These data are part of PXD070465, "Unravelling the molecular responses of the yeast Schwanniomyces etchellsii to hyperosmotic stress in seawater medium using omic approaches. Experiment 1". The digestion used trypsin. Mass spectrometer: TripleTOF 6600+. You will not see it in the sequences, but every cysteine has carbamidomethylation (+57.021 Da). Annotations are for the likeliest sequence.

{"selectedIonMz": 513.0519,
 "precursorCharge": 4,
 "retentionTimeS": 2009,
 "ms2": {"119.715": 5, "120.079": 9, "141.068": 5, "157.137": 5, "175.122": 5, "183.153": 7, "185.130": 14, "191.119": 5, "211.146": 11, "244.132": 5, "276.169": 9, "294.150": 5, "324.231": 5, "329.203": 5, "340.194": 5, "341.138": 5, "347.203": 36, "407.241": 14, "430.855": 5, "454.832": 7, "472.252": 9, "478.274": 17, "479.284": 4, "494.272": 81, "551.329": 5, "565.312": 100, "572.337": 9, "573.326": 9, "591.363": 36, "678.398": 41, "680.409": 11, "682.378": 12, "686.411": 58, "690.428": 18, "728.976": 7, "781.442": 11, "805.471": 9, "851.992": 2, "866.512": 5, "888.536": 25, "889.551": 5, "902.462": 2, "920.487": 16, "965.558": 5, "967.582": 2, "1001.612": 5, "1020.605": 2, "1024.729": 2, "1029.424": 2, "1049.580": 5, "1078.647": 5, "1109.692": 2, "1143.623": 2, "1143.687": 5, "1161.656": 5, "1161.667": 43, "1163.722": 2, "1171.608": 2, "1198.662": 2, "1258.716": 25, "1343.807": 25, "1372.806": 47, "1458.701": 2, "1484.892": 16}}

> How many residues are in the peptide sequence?
It contains 19 residues.

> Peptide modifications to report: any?
No reportable modification.

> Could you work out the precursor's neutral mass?
2048.178 Da, from (m/z − 1.00728) × 4.

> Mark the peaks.
175.12 y1; 276.17 y2; 347.20 y3; 494.27 y4; 565.31 y5; 678.40 y6; 888.54 y8; 1001.61 y9; 407.24 b4; 478.27 b5; 591.36 b6; 690.43 b7; 805.47 b8; 920.49 b9; 1161.67 b11; 1258.72 b12; 686.41 b13(2+); 1484.89 b14; 851.99 b16(2+); 902.46 b9-H2O; 572.34 b11-H2O(2+); 185.13 int(LA); 211.15 int(LP); 244.13 int(DK); 324.23 int(LPI); 120.08 F immonium

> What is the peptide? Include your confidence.
HGVLALVDDKLPIIAFATR
Confidence: very high

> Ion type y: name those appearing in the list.
y1, y2, y3, y4, y5, y6, y8 and y9.

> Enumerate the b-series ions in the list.
b4, b5, b6, b7, b8, b9, b11, b12, b13, b14 and b16.